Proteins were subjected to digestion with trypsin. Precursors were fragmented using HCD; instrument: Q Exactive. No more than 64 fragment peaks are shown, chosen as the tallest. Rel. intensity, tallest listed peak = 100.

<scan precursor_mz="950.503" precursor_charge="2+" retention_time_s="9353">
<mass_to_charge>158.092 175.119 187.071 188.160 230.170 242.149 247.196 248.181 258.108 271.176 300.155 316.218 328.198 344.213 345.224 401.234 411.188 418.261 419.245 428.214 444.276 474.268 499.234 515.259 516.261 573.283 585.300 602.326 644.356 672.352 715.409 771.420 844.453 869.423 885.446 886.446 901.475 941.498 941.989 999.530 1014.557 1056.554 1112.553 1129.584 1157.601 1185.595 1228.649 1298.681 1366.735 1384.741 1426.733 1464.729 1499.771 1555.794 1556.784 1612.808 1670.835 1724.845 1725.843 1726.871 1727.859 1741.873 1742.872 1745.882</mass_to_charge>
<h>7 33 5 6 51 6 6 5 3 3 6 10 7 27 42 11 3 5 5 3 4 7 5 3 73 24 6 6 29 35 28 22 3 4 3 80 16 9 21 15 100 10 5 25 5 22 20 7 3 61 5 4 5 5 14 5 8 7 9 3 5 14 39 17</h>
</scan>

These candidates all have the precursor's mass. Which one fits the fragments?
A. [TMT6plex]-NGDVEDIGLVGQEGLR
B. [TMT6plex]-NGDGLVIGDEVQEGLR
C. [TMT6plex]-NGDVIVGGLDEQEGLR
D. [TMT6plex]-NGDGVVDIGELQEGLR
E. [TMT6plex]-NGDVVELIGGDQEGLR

[TMT6plex]-NGDGVVDIGELQEGLR, labeled D.

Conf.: 0.99
Peak identities: y9+ 1014.557, b7+ 886.446, b3+ 516.261, y13+ 1384.741, intact tag 230.170, y3+ 345.224, b5+ 672.352, y1+ 175.119, a5+ 644.356, y6+ 715.409, b1+ 344.213, y10+ 1129.584, b4+ 573.283, b6+ 771.420, b10+ 1185.595, parent-NH3++ 941.989, y11+ 1228.649, y8+ 901.475, b8+ 999.530, y15+ 1556.784, b2+ 401.234, b9+ 1056.554, a1+ 316.218, parent-H2O++ 941.498, y1-NH3+ 158.092, b11+ 1298.681, y3-NH3+ 328.198, y4+ 474.268, int. LQ 242.149, y5+ 602.326, int. IGE 300.155, y5-NH3+ 585.300, y10-NH3+ 1112.553, a10+ 1157.601, b12+ 1426.733, y14+ 1499.771, b14+ 1612.808, int. GE 187.071, b3-NH3+ 499.234, b7-NH3+ 869.423, int. QE 258.108, y7+ 844.453, y13-H2O+ 1366.735, int. GELQ 428.214, y2-NH3+ 271.176